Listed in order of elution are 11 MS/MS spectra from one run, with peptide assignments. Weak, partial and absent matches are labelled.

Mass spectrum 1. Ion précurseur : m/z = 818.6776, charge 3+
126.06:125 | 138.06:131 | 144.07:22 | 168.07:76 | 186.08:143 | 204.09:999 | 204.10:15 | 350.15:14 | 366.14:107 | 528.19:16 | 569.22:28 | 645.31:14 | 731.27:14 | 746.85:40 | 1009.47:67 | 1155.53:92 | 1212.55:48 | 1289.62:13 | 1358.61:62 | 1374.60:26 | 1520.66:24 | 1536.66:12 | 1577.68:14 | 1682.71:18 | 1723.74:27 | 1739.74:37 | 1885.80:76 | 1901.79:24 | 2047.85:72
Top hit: unassigned

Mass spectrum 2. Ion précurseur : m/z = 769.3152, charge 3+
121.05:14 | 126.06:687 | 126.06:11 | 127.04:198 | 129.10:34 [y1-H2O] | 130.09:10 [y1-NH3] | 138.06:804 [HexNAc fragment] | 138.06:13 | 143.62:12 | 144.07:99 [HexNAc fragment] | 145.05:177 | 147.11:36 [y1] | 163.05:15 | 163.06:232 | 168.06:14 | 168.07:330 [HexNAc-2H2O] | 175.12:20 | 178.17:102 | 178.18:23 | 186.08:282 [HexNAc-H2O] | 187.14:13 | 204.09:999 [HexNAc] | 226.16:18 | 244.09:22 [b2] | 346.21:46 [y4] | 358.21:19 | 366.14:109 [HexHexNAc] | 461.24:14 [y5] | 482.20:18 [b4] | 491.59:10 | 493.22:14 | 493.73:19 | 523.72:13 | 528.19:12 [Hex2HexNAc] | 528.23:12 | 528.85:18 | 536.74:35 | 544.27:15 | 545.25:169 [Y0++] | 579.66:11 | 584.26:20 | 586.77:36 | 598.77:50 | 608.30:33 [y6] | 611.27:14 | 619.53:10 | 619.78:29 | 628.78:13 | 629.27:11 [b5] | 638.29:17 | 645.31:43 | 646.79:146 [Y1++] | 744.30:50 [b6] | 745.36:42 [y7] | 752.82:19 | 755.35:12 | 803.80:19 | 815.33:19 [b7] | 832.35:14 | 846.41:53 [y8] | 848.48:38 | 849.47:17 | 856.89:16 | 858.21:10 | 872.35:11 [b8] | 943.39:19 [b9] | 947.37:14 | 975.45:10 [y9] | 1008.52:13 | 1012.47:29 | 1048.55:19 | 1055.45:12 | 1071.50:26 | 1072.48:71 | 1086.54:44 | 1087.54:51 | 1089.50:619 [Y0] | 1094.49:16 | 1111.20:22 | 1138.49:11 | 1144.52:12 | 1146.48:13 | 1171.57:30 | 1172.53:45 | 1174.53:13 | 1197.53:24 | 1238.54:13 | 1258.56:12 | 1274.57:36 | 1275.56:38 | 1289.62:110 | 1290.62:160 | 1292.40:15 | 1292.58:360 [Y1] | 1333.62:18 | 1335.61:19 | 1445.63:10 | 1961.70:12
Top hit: N[Glycan:HexNAc2Hex5]ETHFDAGAK
Confidence: high, 90%

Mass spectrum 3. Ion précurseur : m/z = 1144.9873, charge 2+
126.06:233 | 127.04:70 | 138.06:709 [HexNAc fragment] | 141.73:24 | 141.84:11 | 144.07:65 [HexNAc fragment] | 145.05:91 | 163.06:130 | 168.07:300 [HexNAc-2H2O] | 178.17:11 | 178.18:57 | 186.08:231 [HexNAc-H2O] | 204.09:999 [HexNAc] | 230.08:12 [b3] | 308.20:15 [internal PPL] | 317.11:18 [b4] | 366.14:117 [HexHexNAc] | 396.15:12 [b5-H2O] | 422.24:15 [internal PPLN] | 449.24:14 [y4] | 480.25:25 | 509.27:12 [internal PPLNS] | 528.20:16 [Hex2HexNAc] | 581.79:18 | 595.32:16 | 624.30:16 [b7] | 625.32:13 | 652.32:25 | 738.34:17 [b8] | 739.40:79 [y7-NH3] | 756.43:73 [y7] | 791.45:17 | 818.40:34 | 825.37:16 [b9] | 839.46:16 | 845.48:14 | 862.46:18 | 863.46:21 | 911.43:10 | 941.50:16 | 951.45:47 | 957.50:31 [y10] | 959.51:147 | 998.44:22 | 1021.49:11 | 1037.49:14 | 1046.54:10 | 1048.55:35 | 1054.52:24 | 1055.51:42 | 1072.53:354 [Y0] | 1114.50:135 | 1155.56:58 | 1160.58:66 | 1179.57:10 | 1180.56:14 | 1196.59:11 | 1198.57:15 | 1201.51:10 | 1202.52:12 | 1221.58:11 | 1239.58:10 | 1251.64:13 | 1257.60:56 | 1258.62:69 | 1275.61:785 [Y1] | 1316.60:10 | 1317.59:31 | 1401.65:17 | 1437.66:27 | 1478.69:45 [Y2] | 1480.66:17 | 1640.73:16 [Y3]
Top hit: DGGSPPLNSTK with an N-glycan of about 1216 Da, composition not settled
Confidence: high, 90%

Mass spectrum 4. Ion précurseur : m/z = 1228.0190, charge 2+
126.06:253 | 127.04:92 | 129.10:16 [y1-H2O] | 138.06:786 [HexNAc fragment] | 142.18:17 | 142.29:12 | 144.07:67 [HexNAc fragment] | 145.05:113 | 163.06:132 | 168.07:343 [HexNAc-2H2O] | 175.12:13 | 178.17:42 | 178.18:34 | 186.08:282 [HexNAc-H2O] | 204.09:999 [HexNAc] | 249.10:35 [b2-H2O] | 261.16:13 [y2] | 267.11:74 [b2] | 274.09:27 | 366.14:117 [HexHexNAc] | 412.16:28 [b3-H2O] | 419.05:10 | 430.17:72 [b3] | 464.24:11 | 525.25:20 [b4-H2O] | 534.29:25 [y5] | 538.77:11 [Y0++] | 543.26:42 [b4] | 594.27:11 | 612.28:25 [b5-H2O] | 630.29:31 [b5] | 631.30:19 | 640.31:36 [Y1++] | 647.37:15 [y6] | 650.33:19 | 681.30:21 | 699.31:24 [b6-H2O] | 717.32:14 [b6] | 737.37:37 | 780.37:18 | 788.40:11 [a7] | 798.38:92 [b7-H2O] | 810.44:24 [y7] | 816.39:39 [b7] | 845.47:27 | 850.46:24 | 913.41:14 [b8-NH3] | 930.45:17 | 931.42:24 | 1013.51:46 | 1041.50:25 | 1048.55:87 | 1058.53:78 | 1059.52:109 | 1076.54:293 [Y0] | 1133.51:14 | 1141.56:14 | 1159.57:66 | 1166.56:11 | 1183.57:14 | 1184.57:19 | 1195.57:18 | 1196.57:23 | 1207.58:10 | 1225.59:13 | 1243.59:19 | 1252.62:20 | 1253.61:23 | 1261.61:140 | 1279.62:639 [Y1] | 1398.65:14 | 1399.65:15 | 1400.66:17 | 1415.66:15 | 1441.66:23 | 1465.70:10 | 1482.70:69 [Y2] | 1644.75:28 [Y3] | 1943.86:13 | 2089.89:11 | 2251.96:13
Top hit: EHYLSSVNK carrying about 1378 Da of N-glycan of unsettled composition
Confidence: high, 90%

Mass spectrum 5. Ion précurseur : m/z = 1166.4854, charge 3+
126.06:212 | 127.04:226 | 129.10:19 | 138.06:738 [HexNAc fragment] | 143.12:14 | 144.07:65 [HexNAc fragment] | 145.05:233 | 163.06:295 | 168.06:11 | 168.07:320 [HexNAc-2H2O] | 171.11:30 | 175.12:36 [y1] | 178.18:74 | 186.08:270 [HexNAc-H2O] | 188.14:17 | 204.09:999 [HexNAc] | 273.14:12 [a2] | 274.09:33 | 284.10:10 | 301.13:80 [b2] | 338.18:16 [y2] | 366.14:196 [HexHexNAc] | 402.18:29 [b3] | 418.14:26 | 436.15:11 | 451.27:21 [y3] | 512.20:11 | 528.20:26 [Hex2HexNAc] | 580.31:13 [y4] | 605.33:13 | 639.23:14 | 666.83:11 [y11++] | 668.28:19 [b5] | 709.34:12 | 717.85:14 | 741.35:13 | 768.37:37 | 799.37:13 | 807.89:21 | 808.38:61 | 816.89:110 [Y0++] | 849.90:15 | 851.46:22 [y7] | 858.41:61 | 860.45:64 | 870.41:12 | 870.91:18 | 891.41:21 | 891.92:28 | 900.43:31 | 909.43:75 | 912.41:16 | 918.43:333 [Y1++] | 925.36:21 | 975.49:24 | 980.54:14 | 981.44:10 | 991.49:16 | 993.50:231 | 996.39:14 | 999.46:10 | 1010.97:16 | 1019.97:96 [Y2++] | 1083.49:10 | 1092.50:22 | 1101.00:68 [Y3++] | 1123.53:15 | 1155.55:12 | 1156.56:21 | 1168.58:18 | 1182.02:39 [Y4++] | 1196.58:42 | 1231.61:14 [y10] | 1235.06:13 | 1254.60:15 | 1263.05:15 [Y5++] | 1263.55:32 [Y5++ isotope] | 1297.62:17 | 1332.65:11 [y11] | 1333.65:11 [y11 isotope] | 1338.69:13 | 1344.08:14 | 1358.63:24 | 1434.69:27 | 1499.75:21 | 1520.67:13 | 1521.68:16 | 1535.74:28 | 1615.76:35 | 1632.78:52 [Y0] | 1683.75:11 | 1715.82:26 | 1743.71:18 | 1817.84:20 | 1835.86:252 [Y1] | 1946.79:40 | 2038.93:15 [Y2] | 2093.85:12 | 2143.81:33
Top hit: YHTHENGTLEIYR with an N-glycan of about 1865 Da, composition not settled
Confidence: high, 90%

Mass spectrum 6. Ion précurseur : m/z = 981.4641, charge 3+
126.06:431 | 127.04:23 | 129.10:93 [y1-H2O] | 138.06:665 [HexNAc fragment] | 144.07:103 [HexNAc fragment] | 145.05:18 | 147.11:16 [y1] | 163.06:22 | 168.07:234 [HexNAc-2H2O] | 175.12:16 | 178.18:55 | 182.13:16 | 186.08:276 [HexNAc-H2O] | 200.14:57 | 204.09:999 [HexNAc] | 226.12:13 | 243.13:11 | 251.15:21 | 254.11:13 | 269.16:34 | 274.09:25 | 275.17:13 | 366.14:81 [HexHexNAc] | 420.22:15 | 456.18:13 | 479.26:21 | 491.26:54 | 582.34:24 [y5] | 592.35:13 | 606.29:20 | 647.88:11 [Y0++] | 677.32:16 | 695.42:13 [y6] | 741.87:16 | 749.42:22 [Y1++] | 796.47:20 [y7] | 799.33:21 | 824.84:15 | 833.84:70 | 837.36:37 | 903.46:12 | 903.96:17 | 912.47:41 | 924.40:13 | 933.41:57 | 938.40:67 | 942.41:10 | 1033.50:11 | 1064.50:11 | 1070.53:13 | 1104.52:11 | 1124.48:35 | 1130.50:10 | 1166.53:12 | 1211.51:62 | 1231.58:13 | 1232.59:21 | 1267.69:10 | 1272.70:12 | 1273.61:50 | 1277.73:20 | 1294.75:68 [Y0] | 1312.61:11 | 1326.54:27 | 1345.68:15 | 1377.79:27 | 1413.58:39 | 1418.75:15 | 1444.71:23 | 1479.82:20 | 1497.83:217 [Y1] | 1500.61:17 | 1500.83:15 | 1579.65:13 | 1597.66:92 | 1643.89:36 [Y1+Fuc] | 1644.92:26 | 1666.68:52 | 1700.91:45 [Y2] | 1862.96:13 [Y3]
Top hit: LTGN[Glycan:HexNAc5Hex3Fuc1]LTIQVAHK
Confidence: high, 90%

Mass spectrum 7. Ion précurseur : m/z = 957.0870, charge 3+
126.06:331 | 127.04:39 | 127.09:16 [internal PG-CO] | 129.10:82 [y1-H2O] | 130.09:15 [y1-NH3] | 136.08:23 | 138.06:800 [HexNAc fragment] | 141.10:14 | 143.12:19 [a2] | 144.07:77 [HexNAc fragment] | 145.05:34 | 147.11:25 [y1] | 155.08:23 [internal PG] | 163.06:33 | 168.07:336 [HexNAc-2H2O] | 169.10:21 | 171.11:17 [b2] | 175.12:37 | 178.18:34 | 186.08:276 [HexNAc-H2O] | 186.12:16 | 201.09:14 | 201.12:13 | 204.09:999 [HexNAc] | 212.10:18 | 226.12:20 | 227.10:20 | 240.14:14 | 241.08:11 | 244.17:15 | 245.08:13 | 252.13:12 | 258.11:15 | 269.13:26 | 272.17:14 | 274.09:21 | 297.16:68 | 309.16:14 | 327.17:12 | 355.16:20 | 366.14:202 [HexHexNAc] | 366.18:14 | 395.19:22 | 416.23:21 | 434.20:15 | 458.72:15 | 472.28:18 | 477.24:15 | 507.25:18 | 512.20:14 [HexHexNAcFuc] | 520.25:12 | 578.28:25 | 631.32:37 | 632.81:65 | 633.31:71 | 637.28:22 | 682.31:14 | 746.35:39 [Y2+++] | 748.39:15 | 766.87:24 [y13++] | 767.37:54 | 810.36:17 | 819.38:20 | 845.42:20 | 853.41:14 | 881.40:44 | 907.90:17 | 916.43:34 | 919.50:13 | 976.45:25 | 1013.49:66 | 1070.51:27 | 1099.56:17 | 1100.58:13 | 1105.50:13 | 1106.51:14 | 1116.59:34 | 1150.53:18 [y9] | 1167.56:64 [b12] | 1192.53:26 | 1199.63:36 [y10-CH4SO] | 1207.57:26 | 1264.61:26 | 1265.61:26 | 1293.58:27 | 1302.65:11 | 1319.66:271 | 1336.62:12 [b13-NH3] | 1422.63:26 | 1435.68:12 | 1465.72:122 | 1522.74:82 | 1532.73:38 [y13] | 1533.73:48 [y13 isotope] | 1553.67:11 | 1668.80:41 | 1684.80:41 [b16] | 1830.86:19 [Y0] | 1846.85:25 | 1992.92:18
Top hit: GLGADPGLERSN[Glycan:HexNAc2Hex3Fuc1]WSPM[Oxidation]K
Confidence: high, 90%

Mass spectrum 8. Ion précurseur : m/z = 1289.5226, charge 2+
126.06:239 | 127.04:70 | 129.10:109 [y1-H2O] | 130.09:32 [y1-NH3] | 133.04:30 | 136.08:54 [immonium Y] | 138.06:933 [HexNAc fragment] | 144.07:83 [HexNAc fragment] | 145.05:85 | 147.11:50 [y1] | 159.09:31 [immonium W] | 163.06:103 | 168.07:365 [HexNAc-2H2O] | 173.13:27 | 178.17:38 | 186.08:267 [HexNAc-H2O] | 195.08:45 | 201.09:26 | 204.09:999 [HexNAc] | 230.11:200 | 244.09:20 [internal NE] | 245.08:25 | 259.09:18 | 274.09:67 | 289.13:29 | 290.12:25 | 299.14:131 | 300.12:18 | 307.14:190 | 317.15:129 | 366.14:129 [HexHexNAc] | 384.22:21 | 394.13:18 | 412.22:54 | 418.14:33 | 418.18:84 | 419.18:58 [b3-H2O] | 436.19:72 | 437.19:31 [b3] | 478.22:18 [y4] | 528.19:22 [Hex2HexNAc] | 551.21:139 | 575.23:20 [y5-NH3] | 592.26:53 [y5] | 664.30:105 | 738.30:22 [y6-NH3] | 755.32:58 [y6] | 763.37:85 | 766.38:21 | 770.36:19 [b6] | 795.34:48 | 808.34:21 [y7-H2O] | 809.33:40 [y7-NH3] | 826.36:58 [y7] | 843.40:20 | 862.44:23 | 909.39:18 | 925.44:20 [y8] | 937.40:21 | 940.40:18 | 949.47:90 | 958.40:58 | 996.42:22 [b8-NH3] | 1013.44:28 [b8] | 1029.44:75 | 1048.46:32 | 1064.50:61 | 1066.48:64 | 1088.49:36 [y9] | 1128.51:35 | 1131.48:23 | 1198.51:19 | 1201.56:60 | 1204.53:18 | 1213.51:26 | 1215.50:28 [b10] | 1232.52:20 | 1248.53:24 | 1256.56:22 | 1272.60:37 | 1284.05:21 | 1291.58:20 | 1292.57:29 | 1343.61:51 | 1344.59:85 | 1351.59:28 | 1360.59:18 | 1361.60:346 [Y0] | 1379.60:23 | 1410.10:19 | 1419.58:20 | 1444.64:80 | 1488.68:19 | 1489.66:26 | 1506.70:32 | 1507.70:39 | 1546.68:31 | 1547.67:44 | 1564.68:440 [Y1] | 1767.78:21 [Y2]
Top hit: WSYVAYN[Glycan:HexNAc2Hex5]ESDK
Confidence: high, 90%

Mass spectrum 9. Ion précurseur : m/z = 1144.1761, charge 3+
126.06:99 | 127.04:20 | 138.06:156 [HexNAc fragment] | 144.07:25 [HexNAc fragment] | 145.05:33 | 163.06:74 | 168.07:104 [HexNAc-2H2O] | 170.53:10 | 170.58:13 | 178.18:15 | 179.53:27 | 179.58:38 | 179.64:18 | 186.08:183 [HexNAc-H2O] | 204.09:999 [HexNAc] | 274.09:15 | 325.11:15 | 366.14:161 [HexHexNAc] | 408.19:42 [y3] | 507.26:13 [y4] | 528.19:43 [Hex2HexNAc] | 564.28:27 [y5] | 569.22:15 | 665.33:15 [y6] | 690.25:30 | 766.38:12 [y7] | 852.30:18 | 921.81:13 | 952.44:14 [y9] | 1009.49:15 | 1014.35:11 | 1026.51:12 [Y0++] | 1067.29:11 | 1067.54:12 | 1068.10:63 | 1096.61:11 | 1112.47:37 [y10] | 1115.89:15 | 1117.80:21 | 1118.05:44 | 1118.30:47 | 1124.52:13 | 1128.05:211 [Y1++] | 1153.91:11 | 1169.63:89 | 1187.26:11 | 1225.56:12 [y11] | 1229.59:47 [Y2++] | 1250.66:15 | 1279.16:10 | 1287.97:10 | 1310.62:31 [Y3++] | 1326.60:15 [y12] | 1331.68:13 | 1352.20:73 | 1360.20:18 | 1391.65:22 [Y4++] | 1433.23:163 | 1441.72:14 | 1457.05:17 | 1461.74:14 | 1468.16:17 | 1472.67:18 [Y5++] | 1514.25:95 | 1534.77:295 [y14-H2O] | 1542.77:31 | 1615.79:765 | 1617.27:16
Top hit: AQNVSILTLC[Carbamidomethyl]DATTGVC[Carbamidomethyl]TK, glycosylated (about 1379 Da of glycan, composition uncertain)
Confidence: high, 90%

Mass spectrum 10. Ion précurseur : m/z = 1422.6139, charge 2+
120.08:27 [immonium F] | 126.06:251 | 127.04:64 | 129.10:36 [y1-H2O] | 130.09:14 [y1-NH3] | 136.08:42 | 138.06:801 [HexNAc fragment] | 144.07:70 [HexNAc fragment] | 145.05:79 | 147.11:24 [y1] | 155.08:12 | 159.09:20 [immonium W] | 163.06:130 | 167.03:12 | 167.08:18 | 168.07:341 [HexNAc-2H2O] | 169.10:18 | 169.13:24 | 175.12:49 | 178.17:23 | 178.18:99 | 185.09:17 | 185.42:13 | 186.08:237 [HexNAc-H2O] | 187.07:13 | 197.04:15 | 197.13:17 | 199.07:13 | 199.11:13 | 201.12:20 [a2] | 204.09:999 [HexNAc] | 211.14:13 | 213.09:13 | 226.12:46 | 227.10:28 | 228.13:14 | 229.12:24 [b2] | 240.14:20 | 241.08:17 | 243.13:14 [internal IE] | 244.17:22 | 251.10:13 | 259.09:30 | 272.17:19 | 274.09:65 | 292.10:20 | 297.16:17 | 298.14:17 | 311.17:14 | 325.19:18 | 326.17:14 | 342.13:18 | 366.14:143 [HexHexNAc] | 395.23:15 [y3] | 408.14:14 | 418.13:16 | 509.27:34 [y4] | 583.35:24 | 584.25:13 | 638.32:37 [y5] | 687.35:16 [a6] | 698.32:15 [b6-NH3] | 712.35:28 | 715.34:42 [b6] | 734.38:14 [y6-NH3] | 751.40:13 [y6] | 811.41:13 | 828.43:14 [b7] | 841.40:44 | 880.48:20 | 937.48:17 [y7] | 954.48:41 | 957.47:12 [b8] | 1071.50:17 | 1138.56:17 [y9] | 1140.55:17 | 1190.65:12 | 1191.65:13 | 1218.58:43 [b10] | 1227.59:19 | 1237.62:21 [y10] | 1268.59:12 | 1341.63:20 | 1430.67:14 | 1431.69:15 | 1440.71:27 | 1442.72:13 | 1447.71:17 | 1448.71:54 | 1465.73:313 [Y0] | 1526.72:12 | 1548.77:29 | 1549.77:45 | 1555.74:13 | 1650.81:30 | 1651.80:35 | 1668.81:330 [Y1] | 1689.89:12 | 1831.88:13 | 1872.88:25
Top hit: IDVNSWIENFTK carrying about 1378 Da of N-glycan of unsettled composition
Confidence: high, 90%

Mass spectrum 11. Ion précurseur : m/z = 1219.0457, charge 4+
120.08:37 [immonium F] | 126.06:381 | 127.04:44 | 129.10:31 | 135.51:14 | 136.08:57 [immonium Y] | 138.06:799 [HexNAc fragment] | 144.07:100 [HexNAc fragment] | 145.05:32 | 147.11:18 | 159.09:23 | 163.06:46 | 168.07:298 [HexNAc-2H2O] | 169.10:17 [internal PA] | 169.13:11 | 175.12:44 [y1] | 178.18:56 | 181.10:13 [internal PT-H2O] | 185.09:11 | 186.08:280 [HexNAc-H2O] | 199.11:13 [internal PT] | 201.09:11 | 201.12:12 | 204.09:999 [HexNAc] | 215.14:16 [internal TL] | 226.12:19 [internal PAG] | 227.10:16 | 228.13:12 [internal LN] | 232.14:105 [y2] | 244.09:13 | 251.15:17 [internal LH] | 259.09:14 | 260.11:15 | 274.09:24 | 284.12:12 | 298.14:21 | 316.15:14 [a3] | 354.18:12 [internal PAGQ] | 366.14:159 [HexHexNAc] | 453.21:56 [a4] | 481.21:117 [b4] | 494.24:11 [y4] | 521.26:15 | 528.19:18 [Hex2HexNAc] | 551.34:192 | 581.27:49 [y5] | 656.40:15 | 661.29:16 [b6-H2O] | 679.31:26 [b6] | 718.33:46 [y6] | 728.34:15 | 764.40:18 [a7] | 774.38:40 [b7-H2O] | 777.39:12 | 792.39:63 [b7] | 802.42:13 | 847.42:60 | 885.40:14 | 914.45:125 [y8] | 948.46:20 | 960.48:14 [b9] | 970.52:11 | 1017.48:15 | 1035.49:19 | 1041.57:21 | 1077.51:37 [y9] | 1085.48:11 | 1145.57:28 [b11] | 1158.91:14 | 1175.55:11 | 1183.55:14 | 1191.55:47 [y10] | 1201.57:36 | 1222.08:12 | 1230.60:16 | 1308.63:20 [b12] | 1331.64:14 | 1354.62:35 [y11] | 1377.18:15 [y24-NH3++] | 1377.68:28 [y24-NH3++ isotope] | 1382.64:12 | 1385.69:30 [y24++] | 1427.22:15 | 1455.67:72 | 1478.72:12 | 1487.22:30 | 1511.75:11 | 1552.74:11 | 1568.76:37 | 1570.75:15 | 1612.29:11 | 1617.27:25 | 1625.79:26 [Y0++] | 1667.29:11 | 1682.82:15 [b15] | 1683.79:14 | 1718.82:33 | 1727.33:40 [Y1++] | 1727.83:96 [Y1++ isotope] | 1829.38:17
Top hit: DDLHPTLPAGQYFLN[Glycan:HexNAc4Hex5]ITYNYPVHSFDGR
Confidence: high, 90%

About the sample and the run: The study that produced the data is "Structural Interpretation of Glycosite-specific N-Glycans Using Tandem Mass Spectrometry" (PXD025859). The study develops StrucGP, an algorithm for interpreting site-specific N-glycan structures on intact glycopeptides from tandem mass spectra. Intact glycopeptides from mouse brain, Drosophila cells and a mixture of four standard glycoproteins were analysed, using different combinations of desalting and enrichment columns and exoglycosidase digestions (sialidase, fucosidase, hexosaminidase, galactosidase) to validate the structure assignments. Experimental condition: organism: Mus musculus; material: brain; treatment: untreated; extract: MAX glycopeptide enrichment. Proteins were proteolysed with trypsin. Fragmentation was carried out by HCD, with Orbitrap Fusion Lumos as the instrument.